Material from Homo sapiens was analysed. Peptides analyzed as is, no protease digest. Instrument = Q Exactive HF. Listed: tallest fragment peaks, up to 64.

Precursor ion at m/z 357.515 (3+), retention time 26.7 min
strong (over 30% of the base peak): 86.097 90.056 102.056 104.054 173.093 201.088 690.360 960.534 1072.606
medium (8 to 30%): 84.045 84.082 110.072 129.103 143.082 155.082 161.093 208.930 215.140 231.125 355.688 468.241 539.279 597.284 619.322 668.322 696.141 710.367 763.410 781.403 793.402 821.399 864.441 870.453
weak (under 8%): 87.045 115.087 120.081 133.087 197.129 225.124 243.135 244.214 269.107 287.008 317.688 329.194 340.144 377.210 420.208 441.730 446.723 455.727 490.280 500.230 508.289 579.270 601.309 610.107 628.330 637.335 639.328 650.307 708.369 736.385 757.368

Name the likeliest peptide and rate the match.
AELEKHMAAA
How sure: 99%
Other candidates: n/a

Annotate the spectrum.
84.045 (immonium E-H2O), 84.082 (immonium K-NH3), 86.097 (immonium L/I), 90.056 (y1), 102.056 (immonium E), 104.054 (immonium M), 110.072 (immonium H), 143.082 (y2-H2O), 161.093 (y2), 173.093 (a2), 201.088 (b2), 215.140 (internal EL-CO), 225.124 (internal EL-H2O), 243.135 (internal EL), 269.107 (internal HM), 340.144 (internal HMA), 420.208 (b7++), 446.723 (b8-H2O++), 455.727 (b8++), 468.241 (internal KHMA), 500.230 (y5), 508.289 (internal LEKH), 628.330 (y6), 690.360 (b6-H2O), 708.369 (b6), 757.368 (y7), 821.399 (b7-H2O), 870.453 (y8)

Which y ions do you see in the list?
y1, y2, y5, y6, y7 and y8.

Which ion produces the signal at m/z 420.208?
The peak at m/z 420.208 comes from b7++, that is, the first 7 residues (AELEKHM), charge 2+.

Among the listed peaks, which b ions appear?
b2, b6, b7 and b8.